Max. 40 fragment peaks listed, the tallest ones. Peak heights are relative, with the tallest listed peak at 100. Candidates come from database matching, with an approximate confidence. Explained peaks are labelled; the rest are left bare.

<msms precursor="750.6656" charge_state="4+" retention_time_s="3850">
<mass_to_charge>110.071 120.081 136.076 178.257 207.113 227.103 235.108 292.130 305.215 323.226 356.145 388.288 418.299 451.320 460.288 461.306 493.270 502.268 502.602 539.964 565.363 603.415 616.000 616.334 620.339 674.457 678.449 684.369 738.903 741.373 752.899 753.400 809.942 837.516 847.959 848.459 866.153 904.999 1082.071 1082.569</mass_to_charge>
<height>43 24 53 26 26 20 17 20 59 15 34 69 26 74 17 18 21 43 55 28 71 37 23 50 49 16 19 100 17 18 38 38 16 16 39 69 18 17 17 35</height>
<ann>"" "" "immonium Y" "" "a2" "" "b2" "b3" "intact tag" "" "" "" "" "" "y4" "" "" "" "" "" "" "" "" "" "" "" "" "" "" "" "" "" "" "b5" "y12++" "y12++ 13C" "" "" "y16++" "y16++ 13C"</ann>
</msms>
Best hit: YAGLK[TMTpro]PEELPTC[Carbamidomethyl]ESLK[TMTpro]DTIAR, very likely, 90%
Formula: C120[13C]14H221N29[15N]4O41S
Calculated monoisotopic mass: 2998.6295 Da
Precursor mass error: +1.3 ppm
Share of listed intensity explained: 26%
Bond coverage: 5 of 20
Precursor neutral mass: 2998.633 Da
Residues whose order the peaks leave open: Y1-A2, L4-K5, P6-L9, P10-D17, T18-R21

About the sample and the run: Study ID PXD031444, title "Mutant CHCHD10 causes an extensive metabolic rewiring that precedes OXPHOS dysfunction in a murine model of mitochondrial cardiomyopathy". The sample was taken from Mus musculus. Conditions of this sample: material: heart. Digestion was done with trypsin. Instrument: Orbitrap Fusion Lumos, HCD.